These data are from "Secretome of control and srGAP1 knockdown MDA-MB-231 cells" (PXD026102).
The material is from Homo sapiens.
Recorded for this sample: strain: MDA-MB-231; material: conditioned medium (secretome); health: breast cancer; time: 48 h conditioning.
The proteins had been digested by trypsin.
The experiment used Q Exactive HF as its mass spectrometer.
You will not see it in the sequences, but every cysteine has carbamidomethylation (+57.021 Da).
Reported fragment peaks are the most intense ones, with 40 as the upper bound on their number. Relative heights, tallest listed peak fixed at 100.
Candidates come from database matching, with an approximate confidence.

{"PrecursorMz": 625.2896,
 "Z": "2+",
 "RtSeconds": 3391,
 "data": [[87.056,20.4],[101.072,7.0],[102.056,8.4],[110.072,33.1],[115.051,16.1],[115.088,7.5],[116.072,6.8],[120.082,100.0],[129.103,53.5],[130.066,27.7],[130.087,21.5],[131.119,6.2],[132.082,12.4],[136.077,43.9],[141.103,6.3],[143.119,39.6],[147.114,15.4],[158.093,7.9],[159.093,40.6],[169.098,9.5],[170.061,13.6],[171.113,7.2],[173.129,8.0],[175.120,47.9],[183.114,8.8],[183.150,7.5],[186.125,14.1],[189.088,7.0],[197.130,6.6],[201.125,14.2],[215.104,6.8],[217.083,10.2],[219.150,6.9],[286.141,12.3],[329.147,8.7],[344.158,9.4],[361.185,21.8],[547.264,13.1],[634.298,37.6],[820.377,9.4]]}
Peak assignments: y1 at 175.120, immonium W at 159.093, y5 at 634.298, y3 at 361.185, a1 at 87.056, b1 at 115.051, a2 at 186.125, y4 at 547.264, y6 at 820.377, y3-NH3 at 344.158, b3 at 329.147, immonium E at 102.056, y1-NH3 at 158.093
Potential peptides:
- [Carbamyl]-AVDTWSWGER [80%]
Neutral mass: 1248.565 Da